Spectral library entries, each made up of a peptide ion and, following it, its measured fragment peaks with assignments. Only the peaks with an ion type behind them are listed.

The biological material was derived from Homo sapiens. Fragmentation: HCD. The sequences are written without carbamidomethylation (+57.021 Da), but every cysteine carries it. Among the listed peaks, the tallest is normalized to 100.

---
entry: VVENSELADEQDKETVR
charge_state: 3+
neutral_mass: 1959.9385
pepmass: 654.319
mzs: [171.1489, 175.1187, 199.0715, 199.1437, 201.1228, 202.0815, 217.0818, 226.0819, 229.1183, 244.0916, 313.1138, 331.1259, 375.2342, 493.7468, 502.7549, 504.2743, 560.2664, 595.7855, 632.3713, 652.3276, 708.3417, 716.8467, 747.3940, 760.3637, 808.8705, 817.3853, 872.9008, 873.3981, 875.4557, 881.9058, 931.4395, 1004.4977, 1119.5251, 1190.5643, 1303.6549]
intensities: [100, 12, 6, 43, 5, 7, 6, 5, 6, 6, 9, 8, 10, 8, 7, 9, 13, 28, 16, 30, 8, 17, 9, 36, 8, 40, 34, 42, 10, 92, 18, 16, 25, 35, 14]
annotation: ["a(2)", "y(1)", "SE-H2O internal", "b(2)", "TV internal", "NS internal", "SE internal", "EN-H2O internal", "VE internal", "EN internal", "ENS-H2O internal", "ENS internal", "y(3)", "y(8)-H2O++", "y(8)++", "y(4)", "y(9)++", "y(10)++", "y(5)", "y(11)++", "y(12)-NH3++", "y(12)++", "y(6)", "y(13)++", "y(14)-NH3++", "y(14)++", "y(15)-H2O++", "y(15)-NH3++", "y(7)", "y(15)++", "y(16)++", "y(8)", "y(9)", "y(10)", "y(11)"]
How sure: 99%